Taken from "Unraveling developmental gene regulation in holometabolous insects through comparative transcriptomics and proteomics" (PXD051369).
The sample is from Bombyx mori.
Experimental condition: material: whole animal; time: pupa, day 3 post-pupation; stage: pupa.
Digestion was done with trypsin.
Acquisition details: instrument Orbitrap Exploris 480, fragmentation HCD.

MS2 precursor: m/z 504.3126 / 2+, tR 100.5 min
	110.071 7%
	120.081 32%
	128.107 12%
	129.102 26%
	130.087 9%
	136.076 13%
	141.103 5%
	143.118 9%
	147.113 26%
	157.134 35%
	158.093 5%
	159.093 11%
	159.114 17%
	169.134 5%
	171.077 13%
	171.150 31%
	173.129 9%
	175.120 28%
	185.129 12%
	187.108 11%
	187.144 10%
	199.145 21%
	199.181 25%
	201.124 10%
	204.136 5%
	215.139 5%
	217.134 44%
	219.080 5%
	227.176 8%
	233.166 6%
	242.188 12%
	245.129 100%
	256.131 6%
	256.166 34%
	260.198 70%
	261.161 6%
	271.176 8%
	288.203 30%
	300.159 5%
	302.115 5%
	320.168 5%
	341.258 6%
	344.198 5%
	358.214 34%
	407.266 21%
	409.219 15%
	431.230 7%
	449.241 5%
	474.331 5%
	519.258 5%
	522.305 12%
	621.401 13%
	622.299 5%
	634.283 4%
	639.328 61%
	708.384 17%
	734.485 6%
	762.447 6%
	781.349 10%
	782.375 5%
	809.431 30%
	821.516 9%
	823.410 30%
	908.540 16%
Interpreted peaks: 147.113 -> y1 +K, 260.198 -> y2 +L, 474.331 -> y4 +TI, 621.401 -> y5 +F, 734.485 -> y6 +I, 821.516 -> y7 +S, 908.540 -> y8 +S, 187.108 -> b2 +VS, 129.102 -> y1-H2O, 130.087 -> y1-NH3, 242.188 -> y2-H2O, 256.131 -> b3-H2O, 159.114 -> a2, 449.241 -> internal SIFT, 120.081 -> imm F
Candidate: VSSIFTILK - near certain
Formula: C48H82N10O13
Precursor error: +4.3 ppm
Intensity explained: 25%
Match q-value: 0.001
Measured neutral mass: 1006.611 Da
Likely co-fragmented peptide: ALDWIFSR [z=2] - 175.120 -> y1, 185.129 -> b2, 409.219 -> y3, 522.305 -> y4, 708.384 -> y5, 823.410 -> y6